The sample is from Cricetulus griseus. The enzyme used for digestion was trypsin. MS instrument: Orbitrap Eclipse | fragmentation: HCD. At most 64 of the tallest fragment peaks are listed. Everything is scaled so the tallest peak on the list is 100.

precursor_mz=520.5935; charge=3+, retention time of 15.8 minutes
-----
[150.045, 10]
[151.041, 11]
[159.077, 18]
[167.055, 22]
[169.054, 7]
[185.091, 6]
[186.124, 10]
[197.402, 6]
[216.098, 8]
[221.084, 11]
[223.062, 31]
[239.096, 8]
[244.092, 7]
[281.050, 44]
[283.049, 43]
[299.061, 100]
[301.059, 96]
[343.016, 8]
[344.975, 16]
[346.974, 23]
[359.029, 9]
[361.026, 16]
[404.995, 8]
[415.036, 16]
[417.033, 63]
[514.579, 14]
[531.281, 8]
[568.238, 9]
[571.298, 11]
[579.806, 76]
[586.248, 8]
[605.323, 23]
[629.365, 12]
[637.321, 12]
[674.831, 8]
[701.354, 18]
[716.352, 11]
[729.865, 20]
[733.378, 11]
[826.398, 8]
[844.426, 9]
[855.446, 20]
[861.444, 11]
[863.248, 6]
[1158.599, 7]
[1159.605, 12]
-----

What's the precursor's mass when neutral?
It is 1558.759 Da, since (m/z − 1.00728) × 3 gives that value.

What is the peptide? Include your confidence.
TGGADPSLQQGEGSKK
Conf.: 0.99

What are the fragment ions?
605.32 y6, 733.38 y7, 861.44 y8, 531.28 y10++, 1158.60 y11, 579.81 y11++, 637.32 y12++, 701.35 y14++, 729.87 y15++, 159.08 b2, 216.10 b3, 586.25 b7, 716.35 y7-NH3, 844.43 y8-NH3, 571.30 y11-NH3++, 568.24 b7-H2O, 244.09 int GAD

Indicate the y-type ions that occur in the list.
y6, y7, y8, y10, y11, y12, y14 and y15.

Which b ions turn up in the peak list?
b2, b3 and b7.

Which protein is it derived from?
Signal recognition particle 19 kDa protein (Srp19, A0A3L7I977), residues 122 to 137; it is shared, with other genes numbering 2.

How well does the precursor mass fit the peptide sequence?
Since the calculated m/z is 520.5935, the error works out to 0.0 ppm.